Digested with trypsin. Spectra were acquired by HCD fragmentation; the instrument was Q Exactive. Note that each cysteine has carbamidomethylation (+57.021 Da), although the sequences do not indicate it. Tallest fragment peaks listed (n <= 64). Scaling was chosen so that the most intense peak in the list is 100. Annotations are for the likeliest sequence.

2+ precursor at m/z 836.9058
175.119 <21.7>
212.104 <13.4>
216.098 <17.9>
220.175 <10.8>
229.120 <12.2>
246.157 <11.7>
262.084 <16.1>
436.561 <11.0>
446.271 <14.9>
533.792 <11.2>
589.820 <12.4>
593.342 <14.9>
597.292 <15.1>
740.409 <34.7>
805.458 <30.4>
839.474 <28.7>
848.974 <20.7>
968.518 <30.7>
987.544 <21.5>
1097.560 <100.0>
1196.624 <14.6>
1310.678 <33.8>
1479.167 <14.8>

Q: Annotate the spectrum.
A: 175.119 -> y1 +R, 246.157 -> y2 +A, 446.271 -> y4 +SI, 593.342 -> y5 +F, 740.409 -> y6 +F, 839.474 -> y7 +V, 968.518 -> y8 +E, 1097.560 -> y9 +E, 1196.624 -> y10 +V, 1310.678 -> y11 +N, 216.098 -> b2 +TN, 589.820 -> y10-H2O²⁺, 229.120 -> internal VE, 262.084 -> internal NM[Oxidation]

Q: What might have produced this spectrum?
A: TNM[Oxidation]NVEEVFFSIAR
How sure: 99%

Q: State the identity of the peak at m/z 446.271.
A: The peak at m/z 446.271 is the ion y4, which here means the last 4 residues (SIAR), charge 1+.